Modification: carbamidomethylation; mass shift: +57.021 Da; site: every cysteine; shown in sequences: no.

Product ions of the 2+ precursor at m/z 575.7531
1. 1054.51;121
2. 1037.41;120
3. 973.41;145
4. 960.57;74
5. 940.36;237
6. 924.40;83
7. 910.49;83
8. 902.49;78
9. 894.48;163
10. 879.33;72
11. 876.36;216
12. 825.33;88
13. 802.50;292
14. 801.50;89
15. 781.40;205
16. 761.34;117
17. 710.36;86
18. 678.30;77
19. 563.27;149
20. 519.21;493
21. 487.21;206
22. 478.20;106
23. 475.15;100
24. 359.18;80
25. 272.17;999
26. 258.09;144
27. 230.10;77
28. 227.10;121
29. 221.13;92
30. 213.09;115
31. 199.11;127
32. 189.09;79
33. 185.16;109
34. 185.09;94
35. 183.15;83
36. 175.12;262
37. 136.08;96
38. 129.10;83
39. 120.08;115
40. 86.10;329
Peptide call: PEGTSEYDPR, probability 50%
Peaks accounted for: y1 at 175.12, y2 at 272.17, y8 at 924.40, b2 at 227.10, b8 at 879.33, a2 at 199.11, imm Y at 136.08

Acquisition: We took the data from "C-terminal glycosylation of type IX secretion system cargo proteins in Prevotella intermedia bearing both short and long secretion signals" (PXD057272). Organism of origin: Prevotella intermedia ATCC 25611 = DSM 20706. Recorded for this sample: strain: ATCC 25611; medium: brain-heart infusion and tryptic soy broth with hemin, vitamin K and cysteine; time: 24 h growth. Digestion: trypsin. Mass spectrometer: Orbitrap Fusion Lumos.